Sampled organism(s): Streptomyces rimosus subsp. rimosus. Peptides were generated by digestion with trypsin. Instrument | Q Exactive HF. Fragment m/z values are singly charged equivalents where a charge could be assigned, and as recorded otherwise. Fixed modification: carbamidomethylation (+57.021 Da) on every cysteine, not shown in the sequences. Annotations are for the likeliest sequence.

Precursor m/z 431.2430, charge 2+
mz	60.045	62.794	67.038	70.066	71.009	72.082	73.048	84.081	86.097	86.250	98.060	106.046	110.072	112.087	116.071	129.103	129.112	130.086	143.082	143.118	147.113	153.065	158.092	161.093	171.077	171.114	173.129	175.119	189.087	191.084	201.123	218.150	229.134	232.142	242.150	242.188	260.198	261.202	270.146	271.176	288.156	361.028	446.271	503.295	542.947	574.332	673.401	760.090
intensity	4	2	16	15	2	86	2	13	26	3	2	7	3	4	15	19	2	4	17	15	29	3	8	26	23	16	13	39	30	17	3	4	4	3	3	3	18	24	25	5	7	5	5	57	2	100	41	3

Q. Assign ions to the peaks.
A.
- y1, 175.119
- y4, 446.271
- y5, 503.295
- y6, 574.332
- y7, 673.401
- b2, 189.087
- b3, 288.156
- y1-NH3, 158.092
- y2-NH3, 271.176
- b2-H2O, 171.077
- b3-H2O, 270.146
- a1, 60.045
- a2, 161.093
- int(VA-CO), 143.118
- int(VA), 171.114
- int(TV-CO), 173.129
- int(TV), 201.123
- imm(V), 72.082
- imm(L/I), 86.097
- imm(R-NH3), 112.087

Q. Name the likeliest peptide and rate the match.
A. STVAGGTIR (confidence 0.99)

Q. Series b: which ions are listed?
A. b2 and b3.